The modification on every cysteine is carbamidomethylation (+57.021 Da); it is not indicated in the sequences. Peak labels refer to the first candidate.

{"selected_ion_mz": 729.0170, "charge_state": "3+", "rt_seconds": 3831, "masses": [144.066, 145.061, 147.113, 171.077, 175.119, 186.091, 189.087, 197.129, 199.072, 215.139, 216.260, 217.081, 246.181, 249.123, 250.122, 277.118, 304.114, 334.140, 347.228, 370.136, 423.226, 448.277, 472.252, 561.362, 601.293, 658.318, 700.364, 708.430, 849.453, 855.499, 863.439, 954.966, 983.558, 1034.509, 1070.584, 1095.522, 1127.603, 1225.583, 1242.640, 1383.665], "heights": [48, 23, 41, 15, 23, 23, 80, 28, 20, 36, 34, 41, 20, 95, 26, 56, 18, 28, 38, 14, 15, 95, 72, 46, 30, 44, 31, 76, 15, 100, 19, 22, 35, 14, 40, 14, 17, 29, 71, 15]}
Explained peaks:
175.119 → y1
472.252 → y4
601.293 → y5
700.364 → y6
1225.583 → y11
954.966 → y17 2+
277.118 → b2
334.140 → b3
249.123 → a2
Proposed sequence: FEGFIQTHGGTFYVEPAER
Estimated probability: 0.90
Lower-ranked matches: none
Modifications: none | Formula: C101H141N25O30 | Monoisotopic mass: 2184.0276 Da | Taxon: Bos taurus | Observed mass: 2184.029 Da | Order not shown by the fragments: F1-E2, F4-H8, G9-Y13, P16-E18

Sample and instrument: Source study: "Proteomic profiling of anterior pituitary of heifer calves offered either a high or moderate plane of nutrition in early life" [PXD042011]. Organism of origin: Bos taurus. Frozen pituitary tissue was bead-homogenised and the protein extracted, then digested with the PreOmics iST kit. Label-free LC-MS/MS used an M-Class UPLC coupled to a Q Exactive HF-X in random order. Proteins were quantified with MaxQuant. Recorded for this sample: material: anterior pituitary; time: 21 weeks of age. Protein cleavage by trypsin. The fragmentation method was HCD.